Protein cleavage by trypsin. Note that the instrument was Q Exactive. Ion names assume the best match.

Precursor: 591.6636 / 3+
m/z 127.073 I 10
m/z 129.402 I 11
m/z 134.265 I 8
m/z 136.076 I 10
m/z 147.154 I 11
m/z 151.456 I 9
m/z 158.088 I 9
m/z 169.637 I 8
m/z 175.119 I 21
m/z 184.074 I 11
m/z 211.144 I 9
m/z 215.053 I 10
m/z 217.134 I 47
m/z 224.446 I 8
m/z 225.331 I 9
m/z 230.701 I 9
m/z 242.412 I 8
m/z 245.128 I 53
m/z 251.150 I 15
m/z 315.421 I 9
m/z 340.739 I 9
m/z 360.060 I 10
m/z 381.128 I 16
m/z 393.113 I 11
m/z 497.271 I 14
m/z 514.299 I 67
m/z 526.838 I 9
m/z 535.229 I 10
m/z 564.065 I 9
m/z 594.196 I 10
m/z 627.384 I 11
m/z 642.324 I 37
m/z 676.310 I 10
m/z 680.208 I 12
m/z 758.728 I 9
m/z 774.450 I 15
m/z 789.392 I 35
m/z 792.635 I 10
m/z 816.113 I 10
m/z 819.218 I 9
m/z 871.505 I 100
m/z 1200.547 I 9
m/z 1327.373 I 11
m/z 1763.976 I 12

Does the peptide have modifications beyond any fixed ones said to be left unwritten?
The answer is no.

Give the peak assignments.
175.119 is y1 +R; 514.299 is y4 +PLE; 627.384 is y5 +L; 774.450 is y6 +F; 871.505 is y7 +P; 251.150 is b2 +HL; 642.324 is b5 +IDY; 789.392 is b6 +F; 497.271 is y4-NH3; 211.144 is internal-IP; 217.134 is internal-PF-CO; 245.128 is internal-PF; 136.076 is imm(Y)

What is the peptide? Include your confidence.
1. HLIDYFIPFLPLER: confident